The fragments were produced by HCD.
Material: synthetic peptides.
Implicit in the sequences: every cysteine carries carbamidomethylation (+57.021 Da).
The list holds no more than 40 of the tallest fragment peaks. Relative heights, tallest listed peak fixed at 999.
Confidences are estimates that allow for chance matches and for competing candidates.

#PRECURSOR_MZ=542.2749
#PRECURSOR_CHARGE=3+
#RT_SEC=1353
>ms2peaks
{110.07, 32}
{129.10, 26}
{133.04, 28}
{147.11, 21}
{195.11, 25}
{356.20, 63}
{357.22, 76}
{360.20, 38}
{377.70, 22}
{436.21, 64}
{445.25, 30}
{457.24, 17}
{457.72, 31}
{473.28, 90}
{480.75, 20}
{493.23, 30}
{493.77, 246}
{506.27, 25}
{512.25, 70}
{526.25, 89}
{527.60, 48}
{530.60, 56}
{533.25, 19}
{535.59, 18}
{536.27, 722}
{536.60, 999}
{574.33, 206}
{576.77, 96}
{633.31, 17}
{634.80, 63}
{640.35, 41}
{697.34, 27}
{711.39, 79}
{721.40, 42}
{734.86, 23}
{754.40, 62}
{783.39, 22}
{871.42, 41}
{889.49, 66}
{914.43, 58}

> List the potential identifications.
RTVPWNCHTIQGR
Probability: 99%
Other candidates: nothing close

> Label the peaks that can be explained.
360.20 y3
473.28 y4
574.33 y5
711.39 y6
356.20 y6++
871.42 y7
436.21 y7++
493.23 y8++
634.80 y10++
734.86 y12++
357.22 b3
640.35 b5
754.40 b6
377.70 b6++
914.43 b7
457.72 b7++
526.25 b8++
576.77 b9++
633.31 b10++
697.34 b11++
536.27 precursor-H2O+++
536.60 precursor-NH3+++
110.07 imm(H)
133.04 imm(C(cam))